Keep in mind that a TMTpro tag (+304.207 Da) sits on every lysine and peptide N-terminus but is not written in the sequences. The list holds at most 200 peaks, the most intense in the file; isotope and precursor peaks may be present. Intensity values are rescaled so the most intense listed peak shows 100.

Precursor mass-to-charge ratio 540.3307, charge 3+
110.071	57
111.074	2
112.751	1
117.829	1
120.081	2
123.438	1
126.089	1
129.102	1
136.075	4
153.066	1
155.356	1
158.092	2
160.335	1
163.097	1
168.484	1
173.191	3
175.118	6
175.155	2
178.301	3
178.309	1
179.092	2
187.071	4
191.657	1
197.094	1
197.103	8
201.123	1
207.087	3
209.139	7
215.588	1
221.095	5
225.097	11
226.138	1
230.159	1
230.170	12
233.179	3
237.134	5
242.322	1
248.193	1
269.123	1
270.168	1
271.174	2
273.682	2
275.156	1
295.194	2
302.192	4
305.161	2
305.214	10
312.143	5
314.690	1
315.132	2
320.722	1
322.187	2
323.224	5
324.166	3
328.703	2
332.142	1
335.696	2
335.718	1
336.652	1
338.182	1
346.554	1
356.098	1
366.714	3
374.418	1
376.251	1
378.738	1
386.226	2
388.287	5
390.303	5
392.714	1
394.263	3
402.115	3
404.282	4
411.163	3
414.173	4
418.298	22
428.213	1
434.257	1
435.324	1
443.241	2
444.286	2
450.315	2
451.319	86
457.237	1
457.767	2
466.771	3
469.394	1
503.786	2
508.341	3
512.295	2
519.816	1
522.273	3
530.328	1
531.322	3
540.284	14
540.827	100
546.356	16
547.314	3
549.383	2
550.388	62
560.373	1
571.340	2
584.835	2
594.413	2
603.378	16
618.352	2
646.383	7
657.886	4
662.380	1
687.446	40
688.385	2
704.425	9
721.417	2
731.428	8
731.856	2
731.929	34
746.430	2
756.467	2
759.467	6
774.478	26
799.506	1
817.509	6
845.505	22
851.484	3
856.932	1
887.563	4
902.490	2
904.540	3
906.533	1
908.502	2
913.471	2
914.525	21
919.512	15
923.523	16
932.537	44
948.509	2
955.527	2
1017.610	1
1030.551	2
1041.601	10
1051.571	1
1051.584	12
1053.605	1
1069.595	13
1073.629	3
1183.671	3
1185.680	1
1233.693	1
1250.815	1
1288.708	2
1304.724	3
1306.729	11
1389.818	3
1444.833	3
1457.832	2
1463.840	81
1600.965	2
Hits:
1. LQGEISHVK, probability 0.99
PTMs: only the fixed ones
Molecular formula: C60[13C]14H125N15[15N]4O20
Calculated monoisotopic mass: 1617.9699 Da
Matched intensity: 51%
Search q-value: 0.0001
Taxon: Mus musculus
Peak assignments: y1 at 451.319; y2 at 550.388; imm. H at 110.071; b6 at 932.537; y3 at 687.446; y4 at 774.478; b5 at 845.505; b1 at 418.298; b6-H2O at 914.525; b3 at 603.378; b2 at 546.356; b7 at 1069.595; b7-H2O at 1051.584; int SH at 225.097; cleaved tag at 305.214; a7 at 1041.601; int SH-CO at 197.103; int HV-CO at 209.139; a5 at 817.509; a1 at 390.303; int HV at 237.134; y5 at 887.563; int GE at 187.071; y7 at 1073.629; a6 at 904.540; y8-H2O at 1183.671; int SHV at 324.166; int SH-H2O at 207.087; imm. H isotope at 111.074; b8^2+ at 584.835; y5^2+ at 444.286; y4-H2O at 756.467; int QGE at 315.132; int QGEI at 428.213; y4-H2O^2+ at 378.738; int IS at 201.123; int ISH at 338.182

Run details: The sample analysed here came from Mus musculus. Conditions of this sample: strain: C57BL/6J; genotype: wild type; mixed in run: ages 6, 15, 24 and 30 months. Proteins were digested with trypsin. Spectrometer: Orbitrap Fusion Lumos.